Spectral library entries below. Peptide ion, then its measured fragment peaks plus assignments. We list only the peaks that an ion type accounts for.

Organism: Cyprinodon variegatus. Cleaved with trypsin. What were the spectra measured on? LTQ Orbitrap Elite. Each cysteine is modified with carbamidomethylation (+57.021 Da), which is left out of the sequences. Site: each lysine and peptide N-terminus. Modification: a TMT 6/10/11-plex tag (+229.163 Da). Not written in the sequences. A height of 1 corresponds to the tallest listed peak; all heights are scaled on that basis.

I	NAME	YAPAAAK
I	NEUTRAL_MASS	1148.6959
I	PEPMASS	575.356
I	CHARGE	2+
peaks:
230.170(1.00) [whole tag]
240.134(0.11) [APA internal]
311.171(0.06) [APAA internal]
365.238(0.31) [a1]
376.276(0.19) [y1]
393.233(0.55) [b1]
436.276(0.14) [a2]
447.312(0.16) [y2]
464.271(0.34) [b2]
518.350(0.17) [y3]
589.386(0.10) [y4]
604.365(0.05) [a4]
632.361(0.10) [b4]
686.440(0.48) [y5]
703.397(0.10) [b5]
757.477(0.18) [y6]
774.434(0.03) [b6]
1149.699(0.21) [p]
//
How sure: confident

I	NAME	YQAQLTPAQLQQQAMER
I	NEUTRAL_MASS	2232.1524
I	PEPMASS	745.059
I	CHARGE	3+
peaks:
101.071(0.19) [immonium Q]
141.102(0.11) [PA-CO internal]
169.097(0.12) [PA internal]
175.119(0.16) [y1]
230.170(0.45) [whole tag]
297.156(0.25) [PAQ internal]
393.233(0.24) [b1]
493.293(0.12) [a2]
506.238(0.13) [y4]
521.292(0.65) [b2]
592.329(0.59) [b3]
692.389(0.25) [a4]
720.387(1.00) [b4]
762.356(0.21) [y6]
833.471(0.37) [b5]
890.415(0.23) [y7]
934.519(0.18) [b6]
1003.504(0.20) [y8]
1131.555(0.10) [y9]
1299.651(0.30) [y11]
//
How sure: confident

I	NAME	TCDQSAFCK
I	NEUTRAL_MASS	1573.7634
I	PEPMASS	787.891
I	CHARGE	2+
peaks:
230.170(1.00) [whole tag]
303.222(0.09) [a1]
331.217(0.11) [b1]
376.275(0.17) [y1]
463.252(0.10) [a2]
536.307(0.16) [y2]
606.275(0.34) [b3]
683.379(0.18) [y3]
706.336(0.10) [a4]
734.332(0.16) [b4]
754.407(0.09) [y4]
821.364(0.16) [b5]
841.442(0.24) [y5]
874.392(0.09) [b6-H2O]
892.398(0.14) [b6]
969.497(0.09) [y6]
1011.472(0.08) [a7]
1039.458(0.10) [b7]
1574.768(0.18) [p]
//
How sure: confident

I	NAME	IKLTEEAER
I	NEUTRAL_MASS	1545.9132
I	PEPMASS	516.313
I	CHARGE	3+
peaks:
102.055(0.10) [immonium E]
158.093(0.10) [y1-NH3]
175.119(0.49) [y1]
230.170(1.00) [whole tag]
315.259(0.22) [a1]
343.254(0.16) [b1]
375.199(0.15) [y3]
504.241(0.14) [y4]
700.512(0.13) [b2]
734.332(0.12) [y6]
813.597(0.12) [b3]
914.642(0.17) [b4]
1043.686(0.34) [b5]
1144.731(0.26) [a6]
1172.728(0.46) [b6]
1204.673(0.22) [y8]
1243.771(0.14) [b7]
//
How sure: confident